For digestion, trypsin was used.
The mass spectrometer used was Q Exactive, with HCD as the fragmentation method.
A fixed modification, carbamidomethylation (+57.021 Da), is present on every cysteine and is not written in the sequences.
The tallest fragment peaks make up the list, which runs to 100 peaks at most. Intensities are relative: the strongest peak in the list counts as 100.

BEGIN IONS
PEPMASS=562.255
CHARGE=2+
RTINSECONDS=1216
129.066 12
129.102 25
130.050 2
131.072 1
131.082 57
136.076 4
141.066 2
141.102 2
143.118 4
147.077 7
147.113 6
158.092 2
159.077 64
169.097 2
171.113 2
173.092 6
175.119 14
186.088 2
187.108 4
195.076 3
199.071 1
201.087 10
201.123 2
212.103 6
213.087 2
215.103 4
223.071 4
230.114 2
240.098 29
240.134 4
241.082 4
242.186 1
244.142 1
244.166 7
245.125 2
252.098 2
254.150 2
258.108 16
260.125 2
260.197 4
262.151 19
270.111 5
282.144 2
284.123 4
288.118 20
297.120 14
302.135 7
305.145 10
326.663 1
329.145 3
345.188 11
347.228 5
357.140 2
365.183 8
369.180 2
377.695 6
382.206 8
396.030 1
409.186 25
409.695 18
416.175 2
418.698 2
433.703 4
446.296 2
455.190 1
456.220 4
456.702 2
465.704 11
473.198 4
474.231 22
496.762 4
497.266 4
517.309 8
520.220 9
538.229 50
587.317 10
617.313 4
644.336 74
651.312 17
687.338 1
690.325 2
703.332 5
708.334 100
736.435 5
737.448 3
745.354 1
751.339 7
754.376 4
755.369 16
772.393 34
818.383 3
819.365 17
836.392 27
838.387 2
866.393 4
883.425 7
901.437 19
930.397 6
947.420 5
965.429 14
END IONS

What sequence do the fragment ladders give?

A precursor at m/z 562.255 with charge 2+ means a neutral mass of 1122.495 Da.

Take water plus a proton (19.018) as the start and read the y series from the C-terminus:
y1 175.119: +156.101 = R
y2 262.151: +87.032 = S
y3 409.186: +147.035 = M(+15.99)
y4 538.229: +129.043 = E
y5 651.312: +113.083 = L/I
y6 708.334: +57.022 = G
y7 836.392: +128.058 = Q
y8 965.429: +129.037 = E
End of the y ladder to MH+: 158.07 = maybe A + S, or G + T; order not shown

Here is the b series, read from the N-terminus and starting from a proton (1.007):
b2 159.077: +158.070 = maybe A + S, or G + T; order not shown
b3 288.118: +129.041 = E
b4 416.175: +128.057 = Q
b5 473.198: +57.023 = G

Result: (158.070 Da)EQGLEM(ox)SR, incomplete where a mass is shown. Leu and Ile weigh the same, so both are written L.

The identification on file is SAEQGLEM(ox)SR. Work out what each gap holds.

- SA: calculated 158.069, observed 158.070
Whole peptide: calculated 1122.498 Da, measured 1122.495.

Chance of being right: 99%
Peak identities: 131.082: a2, 141.066: b2-H2O, 143.118: GL-CO internal, 158.092: y1-NH3, 159.077: b2, 171.113: GL internal, 173.092: AE-CO internal, 175.119: y1, 186.088: QG internal, 201.087: AE internal, 230.114: EQ-CO internal, 240.098: EQ-H2O internal, 244.142: y2-H2O, 245.125: y2-NH3, 258.108: EQ internal, 260.125: a3, 262.151: y2, 270.111: b3-H2O, 288.118: b3, 329.145: AEQ internal, 345.188: y3-CH4SO, 409.186: y3, 409.695: y7-H2O^2+, 416.175: b4, 418.698: y7^2+, 455.190: b5-H2O, 473.198: b5, 474.231: y4-CH4SO, 520.220: y4-H2O, 538.229: y4, 587.317: y5-CH4SO, 644.336: y6-CH4SO, 651.312: y5, 690.325: y6-H2O, 708.334: y6, 772.393: y7-CH4SO, 818.383: y7-H2O, 819.365: y7-NH3, 836.392: y7, 901.437: y8-CH4SO, 947.420: y8-H2O, 965.429: y8